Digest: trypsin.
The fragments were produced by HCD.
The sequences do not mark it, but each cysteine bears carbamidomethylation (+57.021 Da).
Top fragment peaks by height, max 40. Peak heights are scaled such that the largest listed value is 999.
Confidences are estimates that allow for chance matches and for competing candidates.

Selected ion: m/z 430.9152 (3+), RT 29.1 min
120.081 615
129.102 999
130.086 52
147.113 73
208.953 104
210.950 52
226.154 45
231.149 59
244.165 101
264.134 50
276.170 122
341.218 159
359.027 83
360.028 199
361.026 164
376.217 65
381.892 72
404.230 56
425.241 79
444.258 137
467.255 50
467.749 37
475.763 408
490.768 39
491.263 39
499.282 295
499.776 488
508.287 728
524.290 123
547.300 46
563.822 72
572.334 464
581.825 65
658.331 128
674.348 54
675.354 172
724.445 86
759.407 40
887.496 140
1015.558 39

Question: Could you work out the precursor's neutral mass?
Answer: 1289.724 Da, i.e. (m/z − 1.00728) × 3.

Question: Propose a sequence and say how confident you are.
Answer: FKQYLRNPPK, probability 0.99

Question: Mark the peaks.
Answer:
- y1-H2O, 129.102
- y8++, 508.287
- imm F, 120.081
- y8-NH3++, 499.776
- y9++, 572.334
- b7++, 475.763
- y3, 341.218
- y7++, 444.258
- b8++, 524.290
- b2, 276.170
- y2, 244.165
- y6, 724.445
- parent-NH3+++, 425.241
- y1, 147.113
- y9+++, 381.892
- b3, 404.230
- y1-NH3, 130.086
- b7-NH3++, 467.255
- int. YLRN, 547.300
- y2-H2O, 226.154
- y8, 1015.558